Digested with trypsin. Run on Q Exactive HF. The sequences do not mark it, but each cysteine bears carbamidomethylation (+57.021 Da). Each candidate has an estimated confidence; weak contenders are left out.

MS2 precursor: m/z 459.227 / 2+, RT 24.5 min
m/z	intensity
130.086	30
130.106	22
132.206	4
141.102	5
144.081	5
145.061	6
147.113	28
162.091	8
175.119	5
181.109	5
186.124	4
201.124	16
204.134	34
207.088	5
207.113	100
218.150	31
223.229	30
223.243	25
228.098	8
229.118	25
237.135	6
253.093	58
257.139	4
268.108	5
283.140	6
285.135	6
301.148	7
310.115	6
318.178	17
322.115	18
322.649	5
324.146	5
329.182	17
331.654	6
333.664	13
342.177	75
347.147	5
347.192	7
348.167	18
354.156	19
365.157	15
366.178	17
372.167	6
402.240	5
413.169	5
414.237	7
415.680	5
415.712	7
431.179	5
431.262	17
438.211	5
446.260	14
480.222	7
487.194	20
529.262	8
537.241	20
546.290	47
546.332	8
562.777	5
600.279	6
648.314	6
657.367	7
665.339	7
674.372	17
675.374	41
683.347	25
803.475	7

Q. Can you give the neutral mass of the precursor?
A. M = (m/z − 1.00728) × 2 = 916.439 Da.

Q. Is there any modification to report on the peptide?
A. No modification to report.

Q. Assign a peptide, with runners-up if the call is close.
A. SFHDLNGK
Confidence in the match: 0.99

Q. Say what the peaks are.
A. 130.086: y1-NH3, 147.113: y1, 186.124: y2-H2O, 201.124: internal DL-CO, 204.134: y2, 207.113: a2, 229.118: internal DL, 253.093: internal HD, 257.139: internal FH-CO, 285.135: internal FH, 301.148: y3-NH3, 318.178: y3, 333.664: y6-NH3^2, 342.177: y6^2, 354.156: b3-H2O, 366.178: internal HDL, 372.167: b3, 414.237: y4-NH3, 415.712: y7^2, 431.262: y4, 480.222: internal HDLN, 487.194: b4, 529.262: y5-NH3, 546.290: y5, 600.279: b5, 665.339: y6-H2O, 683.347: y6

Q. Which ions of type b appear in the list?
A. b3, b4 and b5.